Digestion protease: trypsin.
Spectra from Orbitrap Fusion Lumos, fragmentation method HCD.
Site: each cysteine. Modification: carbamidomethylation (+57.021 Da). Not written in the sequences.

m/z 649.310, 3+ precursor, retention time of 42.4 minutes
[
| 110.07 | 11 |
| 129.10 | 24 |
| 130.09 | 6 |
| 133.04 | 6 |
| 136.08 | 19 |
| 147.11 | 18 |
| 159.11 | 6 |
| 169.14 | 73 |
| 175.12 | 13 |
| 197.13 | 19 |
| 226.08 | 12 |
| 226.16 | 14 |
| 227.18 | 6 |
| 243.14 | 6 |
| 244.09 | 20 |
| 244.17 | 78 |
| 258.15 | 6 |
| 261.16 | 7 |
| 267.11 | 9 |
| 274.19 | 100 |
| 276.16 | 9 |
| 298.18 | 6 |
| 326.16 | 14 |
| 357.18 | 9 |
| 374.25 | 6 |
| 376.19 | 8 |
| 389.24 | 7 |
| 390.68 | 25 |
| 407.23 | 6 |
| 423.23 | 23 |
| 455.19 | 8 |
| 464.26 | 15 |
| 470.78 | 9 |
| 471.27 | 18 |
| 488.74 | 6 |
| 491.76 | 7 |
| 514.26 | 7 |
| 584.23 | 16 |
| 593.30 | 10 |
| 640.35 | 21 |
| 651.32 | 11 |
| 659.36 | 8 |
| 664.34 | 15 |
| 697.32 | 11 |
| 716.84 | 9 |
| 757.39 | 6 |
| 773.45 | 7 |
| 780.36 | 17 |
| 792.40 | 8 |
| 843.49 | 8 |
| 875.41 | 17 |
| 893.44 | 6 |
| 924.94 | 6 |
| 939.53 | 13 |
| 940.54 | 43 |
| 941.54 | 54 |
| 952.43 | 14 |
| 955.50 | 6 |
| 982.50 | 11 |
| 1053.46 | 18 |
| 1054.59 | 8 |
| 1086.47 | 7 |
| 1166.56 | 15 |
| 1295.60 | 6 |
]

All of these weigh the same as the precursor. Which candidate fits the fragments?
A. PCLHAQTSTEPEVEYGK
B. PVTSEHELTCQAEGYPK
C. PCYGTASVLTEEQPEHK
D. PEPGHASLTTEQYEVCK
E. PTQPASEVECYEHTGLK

The peptide is PVTSEHELTCQAEGYPK (B).

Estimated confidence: 99%
Assigned peaks:
H immonium 110.07
y1-H2O 129.10
y1-NH3 130.09
C(cam) immonium 133.04
Y immonium 136.08
y1 147.11
a2 169.14
b2 197.13
y2-H2O 226.16
int EL 243.14
y2 244.17
int EH 267.11
b3 298.18
b6++ 326.16
b7++ 390.68
y3 407.23
int TSEH 455.19
y4 464.26
b9-H2O++ 488.74
b5 514.26
y5 593.30
b6 651.32
y6 664.34
y12++ 716.84
b7 780.36
y7 792.40
y15++ 875.41
b8 893.44
y16++ 924.94
y8 952.43
y10 1166.56
y11 1295.60